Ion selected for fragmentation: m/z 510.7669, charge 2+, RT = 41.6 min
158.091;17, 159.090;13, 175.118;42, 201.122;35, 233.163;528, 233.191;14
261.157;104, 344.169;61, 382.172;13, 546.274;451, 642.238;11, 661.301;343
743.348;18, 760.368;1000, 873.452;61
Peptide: FIVDGQWR
Certainty: 99%
Error: +0.4 ppm
Intensity explained: 97%
Cleavages seen: 5 of 7
Neutral mass: 1019.519 Da
Fragment annotation:
y1-NH3: 158.091
immonium W: 159.090
y1: 175.118
a2: 233.163
b2: 261.157
y2-NH3: 344.169
y4: 546.274
y5: 661.301
y6-NH3: 743.348
y6: 760.368
y7: 873.452

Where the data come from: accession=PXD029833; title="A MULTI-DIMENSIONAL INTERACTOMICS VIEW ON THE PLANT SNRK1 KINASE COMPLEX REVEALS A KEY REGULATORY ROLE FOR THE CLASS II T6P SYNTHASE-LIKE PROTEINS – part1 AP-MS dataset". The sample derives from Arabidopsis thaliana. Digestion protease: trypsin.